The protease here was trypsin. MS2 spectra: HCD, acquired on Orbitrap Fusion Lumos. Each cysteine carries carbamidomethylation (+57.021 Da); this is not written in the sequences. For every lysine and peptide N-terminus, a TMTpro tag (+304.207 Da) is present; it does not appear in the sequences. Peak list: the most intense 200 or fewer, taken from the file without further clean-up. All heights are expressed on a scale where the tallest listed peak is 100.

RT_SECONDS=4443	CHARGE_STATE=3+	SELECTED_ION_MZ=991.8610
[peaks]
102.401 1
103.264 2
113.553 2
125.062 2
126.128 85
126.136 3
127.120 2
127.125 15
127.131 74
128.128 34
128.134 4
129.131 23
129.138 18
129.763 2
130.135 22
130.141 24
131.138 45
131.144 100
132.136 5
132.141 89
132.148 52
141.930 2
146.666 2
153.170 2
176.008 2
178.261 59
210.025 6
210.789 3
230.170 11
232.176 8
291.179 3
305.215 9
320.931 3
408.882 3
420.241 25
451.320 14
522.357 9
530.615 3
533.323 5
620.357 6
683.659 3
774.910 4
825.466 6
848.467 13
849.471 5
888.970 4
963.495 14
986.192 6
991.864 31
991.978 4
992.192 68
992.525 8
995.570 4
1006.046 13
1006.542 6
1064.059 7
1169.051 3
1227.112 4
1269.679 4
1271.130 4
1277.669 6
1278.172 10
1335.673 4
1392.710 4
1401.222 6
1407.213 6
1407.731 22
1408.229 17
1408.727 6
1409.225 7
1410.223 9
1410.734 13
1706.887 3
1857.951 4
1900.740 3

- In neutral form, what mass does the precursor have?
  2972.561 Da, which is the difference m/z − 1.00728 multiplied by 3.

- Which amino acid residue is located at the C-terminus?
  K, that is, lysine.

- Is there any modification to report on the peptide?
  None.

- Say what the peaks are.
  y1 +K (451.320), y2 +A (522.357), y5 +SSE (825.466), y7 +GI (995.570), y16++ (1006.046), y21++ (1277.669), b1 +D (420.241), b2 +L (533.323), b3 +S (620.357), b5 +ID (848.467), b6 +D (963.495), b10 (1392.710), b11++ +R (774.910), b13++ +VE (888.970), p-NH3+++ (986.192), p+++ (991.864), intact tag (305.215), reporter (126.128), reporter (126.136), reporter (127.120), reporter (127.125), reporter (127.131), reporter (128.128), reporter (128.134), reporter (129.131), reporter (129.138), reporter (130.135), reporter (130.141), reporter (131.138), reporter (131.144), reporter (132.136), reporter (132.141), reporter (132.148), b5 M+1 (849.471), p+++ M+1 (992.192), p+++ M+2 (992.525), y16++ M+1 (1006.542), y21++ M+1 (1278.172)

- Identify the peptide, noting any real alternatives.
  * DLSIDDTSQIRVEAMGISSEAK: near certain, 99%

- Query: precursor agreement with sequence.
  The calculated m/z is 991.8613, so the error is -0.3 ppm.

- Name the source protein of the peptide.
  Titin (Ttn, A2ASS6), residues 13778 to 13799.

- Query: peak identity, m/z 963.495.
  m/z: 963.495 | Ion: b6 | Description: the first 6 residues (DLSIDD), charge 1+

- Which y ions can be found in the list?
  y1, y2, y5, y7, y16 and y21.